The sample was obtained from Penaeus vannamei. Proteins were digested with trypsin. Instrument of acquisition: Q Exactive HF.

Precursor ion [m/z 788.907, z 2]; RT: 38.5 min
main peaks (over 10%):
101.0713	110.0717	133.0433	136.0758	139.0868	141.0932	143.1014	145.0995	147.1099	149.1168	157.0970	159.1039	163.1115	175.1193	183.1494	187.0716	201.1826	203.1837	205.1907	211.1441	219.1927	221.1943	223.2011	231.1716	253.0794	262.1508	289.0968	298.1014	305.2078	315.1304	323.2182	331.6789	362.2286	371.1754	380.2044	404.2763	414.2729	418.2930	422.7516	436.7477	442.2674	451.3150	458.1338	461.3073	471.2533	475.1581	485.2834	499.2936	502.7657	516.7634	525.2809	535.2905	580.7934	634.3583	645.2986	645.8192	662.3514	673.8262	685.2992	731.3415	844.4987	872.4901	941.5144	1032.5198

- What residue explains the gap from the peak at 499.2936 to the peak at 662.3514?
  The spacing comes out at 163.0578. That corresponds to tyrosine (Y), residue mass 163.0633.

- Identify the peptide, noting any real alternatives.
  (itraq8)-HGYPLC(cam)QEGLV
Confidence: very strong

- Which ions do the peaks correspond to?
  b3 = 662.3514, b1 = 442.2674, imm H = 110.0717, b2 = 499.2936, b5 = 872.4901, a3 = 634.3583, b5(2+) = 436.7477, imm Y = 136.0758, internal QEG = 315.1304, imm C(cam) = 133.0433, b6(2+) = 516.7634, a1 = 414.2729, b9(2+) = 673.8262, b7(2+) = 580.7934, imm Q = 101.0713, internal PLC(cam)QEG = 685.2992, internal PLC(cam) = 371.1754, b6 = 1032.5198, a5 = 844.4987, internal C(cam)QEG = 475.1581, y2 = 231.1716

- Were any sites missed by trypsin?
  Zero.